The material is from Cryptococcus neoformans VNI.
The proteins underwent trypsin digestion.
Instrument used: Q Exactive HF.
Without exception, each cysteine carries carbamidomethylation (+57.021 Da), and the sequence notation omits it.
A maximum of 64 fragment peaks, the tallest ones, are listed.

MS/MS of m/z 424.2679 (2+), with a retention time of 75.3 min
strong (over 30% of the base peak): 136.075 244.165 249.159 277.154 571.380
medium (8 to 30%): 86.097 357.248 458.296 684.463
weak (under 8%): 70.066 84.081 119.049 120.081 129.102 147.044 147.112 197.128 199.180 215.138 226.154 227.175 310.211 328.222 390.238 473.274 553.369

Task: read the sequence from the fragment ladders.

The uncharged mass of the precursor at m/z 424.2679 (2+) is 846.521 Da.

From a start of water plus a proton (19.018), the y ions read from the C-terminal end:
y1 147.112: +128.094 = K
y2 244.165: +97.053 = P
y3 357.248: +113.083 = L/I
y4 458.296: +101.048 = T
y5 571.380: +113.084 = L/I
y6 684.463: +113.083 = L/I
Mass difference, last y ion to MH+: 163.07 = Y

The b series is read from the N-terminus and starts from a proton (1.007):
b2 277.154: +276.147 = a gap that could be L/I + Y
b3 390.238: +113.084 = L/I

The spectrum is assigned to YLITLPK, calculated mass 846.521 Da. The steps do not tell L from I, so the letters chosen there are not shown by the ladders.

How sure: 99%
Identified fragments: y1 (147.11), y2 (244.17), y3 (357.25), y4 (458.30), y5 (571.38), y6 (684.46), b2 (277.15), b3 (390.24), y1-H2O (129.10), y2-H2O (226.15), y5-H2O (553.37), b4-H2O (473.27), a2 (249.16), internal IT-H2O (197.13), internal LI-CO (199.18), internal IT (215.14), internal LI (227.18), internal LIT-H2O (310.21), internal LIT (328.22), imm. P (70.07), imm. K-NH3 (84.08), imm. L/I (86.10), imm. Y (136.08)